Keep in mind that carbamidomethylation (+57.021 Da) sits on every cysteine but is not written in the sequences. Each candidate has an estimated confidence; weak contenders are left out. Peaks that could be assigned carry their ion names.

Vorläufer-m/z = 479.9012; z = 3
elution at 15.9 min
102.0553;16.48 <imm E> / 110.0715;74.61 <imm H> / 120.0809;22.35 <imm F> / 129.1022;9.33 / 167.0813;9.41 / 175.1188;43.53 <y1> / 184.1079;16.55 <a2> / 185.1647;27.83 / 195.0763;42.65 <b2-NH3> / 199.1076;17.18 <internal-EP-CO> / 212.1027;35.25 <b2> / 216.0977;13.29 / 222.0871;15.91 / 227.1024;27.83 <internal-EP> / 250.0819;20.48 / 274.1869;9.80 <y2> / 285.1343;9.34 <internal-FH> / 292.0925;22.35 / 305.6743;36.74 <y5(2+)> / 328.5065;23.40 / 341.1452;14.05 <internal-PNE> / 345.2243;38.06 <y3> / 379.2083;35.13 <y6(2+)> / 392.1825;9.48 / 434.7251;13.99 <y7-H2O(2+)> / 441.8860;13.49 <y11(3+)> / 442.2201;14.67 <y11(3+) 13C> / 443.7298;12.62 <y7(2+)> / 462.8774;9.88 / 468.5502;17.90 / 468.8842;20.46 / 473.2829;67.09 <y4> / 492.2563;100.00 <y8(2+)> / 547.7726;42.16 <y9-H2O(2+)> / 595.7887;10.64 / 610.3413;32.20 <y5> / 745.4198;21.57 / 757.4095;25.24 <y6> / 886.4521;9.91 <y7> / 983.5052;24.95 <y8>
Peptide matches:
#1 NPNEPEFHQAVR, confident
PTMs: none
Share of listed intensity explained: 77%
Cleavages seen: 10 of 11
Protein's organism: Acetivibrio thermocellus
Precursor neutral mass: 1436.682 Da
Residues the ladder does not order: N3-E4

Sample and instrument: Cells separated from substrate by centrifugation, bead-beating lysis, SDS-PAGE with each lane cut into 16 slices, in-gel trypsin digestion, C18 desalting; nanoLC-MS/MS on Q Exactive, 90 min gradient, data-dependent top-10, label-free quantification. Conditions of this sample: organism: SEM1b microbial consortium (Ruminiclostridium thermocellum, Coprothermobacter proteolyticus, Methanothermobacter thermautotrophicus and others); material: cells from culture; medium: spruce cellulose medium; time: 23 h. The digesting enzyme was trypsin. Precursors were fragmented using HCD; instrument: Q Exactive.